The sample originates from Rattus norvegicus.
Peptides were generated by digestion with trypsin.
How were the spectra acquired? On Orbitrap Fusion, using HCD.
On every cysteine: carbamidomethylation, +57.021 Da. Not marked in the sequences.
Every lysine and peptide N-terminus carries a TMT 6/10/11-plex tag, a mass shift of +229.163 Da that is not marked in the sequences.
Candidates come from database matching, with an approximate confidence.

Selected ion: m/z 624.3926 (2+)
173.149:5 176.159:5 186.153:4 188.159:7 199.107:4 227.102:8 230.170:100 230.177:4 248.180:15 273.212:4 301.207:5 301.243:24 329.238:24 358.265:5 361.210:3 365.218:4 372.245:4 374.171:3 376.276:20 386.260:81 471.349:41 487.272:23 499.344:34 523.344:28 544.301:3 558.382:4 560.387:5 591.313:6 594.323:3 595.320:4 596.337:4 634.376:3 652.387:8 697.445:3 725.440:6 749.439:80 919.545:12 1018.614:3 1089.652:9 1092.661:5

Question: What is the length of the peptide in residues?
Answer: The peptide has 7 residues.

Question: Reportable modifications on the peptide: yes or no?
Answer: No modifications to list.

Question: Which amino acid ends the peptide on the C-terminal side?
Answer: K, lysine.

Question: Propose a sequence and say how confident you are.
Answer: VGIPEFK (prob. 99%)

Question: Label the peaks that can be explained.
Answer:
  376.276 y_1
  523.344 y_2
  652.387 y_3
  749.439 y_4
  919.545 y_6
  329.238 b_1
  386.260 b_2
  499.344 b_3
  725.440 b_5
  634.376 y_3-18
  301.243 a_1
  358.265 a_2
  471.349 a_3
  697.445 a_5
  199.107 internal-PE-28
  227.102 internal-PE
  374.171 internal-PEF
  230.170 intact tag

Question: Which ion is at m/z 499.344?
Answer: Peak at m/z 499.344, assigned b_3: the first 3 residues (VGI), charge 1+.

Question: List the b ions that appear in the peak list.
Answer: b1, b2, b3 and b5.

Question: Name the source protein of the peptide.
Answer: Carboxypeptidase M (Cpm, A6IGT0), residues 71 to 77.